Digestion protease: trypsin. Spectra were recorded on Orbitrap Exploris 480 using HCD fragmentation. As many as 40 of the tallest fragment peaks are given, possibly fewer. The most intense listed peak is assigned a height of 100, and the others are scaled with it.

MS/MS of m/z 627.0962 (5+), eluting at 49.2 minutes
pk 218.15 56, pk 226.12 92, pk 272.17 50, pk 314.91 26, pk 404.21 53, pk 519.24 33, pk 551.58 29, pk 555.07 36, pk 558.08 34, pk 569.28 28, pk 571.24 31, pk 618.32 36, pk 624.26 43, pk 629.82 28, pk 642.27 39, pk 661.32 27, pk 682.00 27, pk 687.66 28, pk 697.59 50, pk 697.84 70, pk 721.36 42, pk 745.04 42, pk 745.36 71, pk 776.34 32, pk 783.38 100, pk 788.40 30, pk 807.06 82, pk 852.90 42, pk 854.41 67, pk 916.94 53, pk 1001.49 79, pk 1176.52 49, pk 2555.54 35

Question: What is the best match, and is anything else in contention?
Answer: ESEPQAAADATEVKESTEEKPKDAADGEAK
Conf.: confident, 99%

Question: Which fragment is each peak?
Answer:
| m/z | ion |
|---|---|
| 218.15 | y2 |
| 226.12 | int PQ |
| 404.21 | y4 |
| 519.24 | y5 |
| 571.24 | b5 |
| 624.26 | b6-18 |
| 629.82 | y12^2+ |
| 642.27 | b6 |
| 661.32 | y7 |
| 721.36 | y20^3+ |
| 745.04 | y21^3+ |
| 776.34 | y8 |
| 783.38 | y22^3+ |
| 807.06 | y23^3+ |
| 852.90 | y16^2+ |
| 854.41 | y25^3+ |
| 916.94 | y17^2+ |
| 1001.49 | y10 |

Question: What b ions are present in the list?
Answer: b5 and b6.